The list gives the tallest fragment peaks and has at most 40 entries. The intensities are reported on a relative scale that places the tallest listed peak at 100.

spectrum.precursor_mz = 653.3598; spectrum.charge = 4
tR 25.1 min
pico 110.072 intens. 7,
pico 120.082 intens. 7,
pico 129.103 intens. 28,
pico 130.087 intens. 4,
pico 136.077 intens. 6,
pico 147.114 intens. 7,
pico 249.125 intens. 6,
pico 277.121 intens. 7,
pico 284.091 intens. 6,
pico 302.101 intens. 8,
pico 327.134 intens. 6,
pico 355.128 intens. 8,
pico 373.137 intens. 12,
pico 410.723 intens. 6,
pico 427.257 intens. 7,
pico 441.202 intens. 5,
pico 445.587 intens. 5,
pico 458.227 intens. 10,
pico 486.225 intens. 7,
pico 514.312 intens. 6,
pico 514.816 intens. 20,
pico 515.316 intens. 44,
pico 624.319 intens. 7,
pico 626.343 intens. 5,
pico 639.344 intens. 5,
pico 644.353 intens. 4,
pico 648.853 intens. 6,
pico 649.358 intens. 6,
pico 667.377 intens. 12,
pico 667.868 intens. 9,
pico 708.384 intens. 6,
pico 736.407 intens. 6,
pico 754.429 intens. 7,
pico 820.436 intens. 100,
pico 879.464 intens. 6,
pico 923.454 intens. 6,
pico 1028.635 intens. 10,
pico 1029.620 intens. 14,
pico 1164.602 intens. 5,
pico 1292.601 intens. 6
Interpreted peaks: 147.114 (y1), 736.407 (y7), 1164.602 (y11), 639.344 (y12^2+), 879.464 (y16^2+), 626.343 (b7), 754.429 (b8), 427.257 (b9^2+), 667.377 (b13^2+), 129.103 (y1-18), 130.087 (y1-17), 648.853 (precursor-18^4+), 110.072 (imm H), 120.082 (imm F)
Ranking:
* GLRGGQGKVEITHILEEGKGEFAGK (confidence 90%)
Modified residues: none | Calculated mass: 2609.3925 Da | Intensity explained: 25% | Protein: Cupin 2 conserved barrel domain protein (DEACI_2467, A0A8S0W3L0) | Protein's organism: Acididesulfobacillus acetoxydans | Precursor neutral mass: 2609.410 Da | Residues the ladder does not order: G1-G7, E10-H13, L15-G18, K19-G24
Probably co-isolated: EGDALPVSAFSGR, charge 2, m/z 653.33; its peaks: 302.101 (b3), 373.137 (b4), 486.225 (b5), 624.319 (y6), 820.436 (y8)

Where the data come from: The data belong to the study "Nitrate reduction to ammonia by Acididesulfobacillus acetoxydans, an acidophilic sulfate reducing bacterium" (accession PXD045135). Species of origin: Acididesulfobacillus acetoxydans. Sample details: strain: DSM 29876; material: cells; medium: anoxic basal medium with glycerol and yeast extract; time: mid-exponential phase; treatment: sulfate as electron acceptor (20 mM sulfate). The protein sample was treated with trypsin for digestion. Spectra from Orbitrap Exploris 480, fragmentation method HCD.